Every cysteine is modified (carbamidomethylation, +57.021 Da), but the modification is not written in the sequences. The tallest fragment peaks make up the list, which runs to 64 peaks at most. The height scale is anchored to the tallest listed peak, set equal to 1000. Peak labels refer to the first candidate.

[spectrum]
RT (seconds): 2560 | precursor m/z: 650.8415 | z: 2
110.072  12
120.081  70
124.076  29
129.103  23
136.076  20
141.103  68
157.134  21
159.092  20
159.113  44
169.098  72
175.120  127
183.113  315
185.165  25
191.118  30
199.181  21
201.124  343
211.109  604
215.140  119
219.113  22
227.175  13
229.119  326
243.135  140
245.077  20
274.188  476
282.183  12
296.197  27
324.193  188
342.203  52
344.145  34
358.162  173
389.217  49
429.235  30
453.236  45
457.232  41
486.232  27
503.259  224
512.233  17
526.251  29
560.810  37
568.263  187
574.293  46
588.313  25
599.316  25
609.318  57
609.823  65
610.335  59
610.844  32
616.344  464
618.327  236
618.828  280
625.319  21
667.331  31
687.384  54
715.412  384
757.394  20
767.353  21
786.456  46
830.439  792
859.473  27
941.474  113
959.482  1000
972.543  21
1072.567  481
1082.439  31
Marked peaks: 175.120 (y(1)) | 201.124 (a(2)) | 211.109 (b(2)-H2O) | 215.140 (internal IE-CO) | 229.119 (b(2)) | 243.135 (internal IE) | 245.077 (internal ED) | 274.188 (y(2)) | 324.193 (b(3)-H2O) | 342.203 (b(3)) | 344.145 (internal EDV) | 358.162 (internal IED) | 389.217 (y(3)) | 453.236 (b(4)-H2O) | 457.232 (internal VIED) | 486.232 (y(4)-NH3) | 503.259 (y(4)) | 568.263 (b(5)-H2O) | 599.316 (y(5)-NH3) | 616.344 (y(5)) | 667.331 (b(6)-H2O) | 715.412 (y(6)) | 830.439 (y(7)) | 941.474 (y(8)-H2O) | 959.482 (y(8)) | 1072.567 (y(9))
Assignment: [+42.0106]-SVIEDVINDVR
Confidence in the match: 99%
Chemical formula: C55H93N15O21
Calculated monoisotopic mass: 1299.6670 Da
Explained intensity: 76%
Backbone bonds with an ion: 9 of 10
Taxon: Homo sapiens
Measured neutral mass: 1299.668 Da
Residues whose order the peaks leave open: S1-V2

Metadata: Organism(s): Homo sapiens. For digestion, trypsin was used. Fragmentation mode: HCD.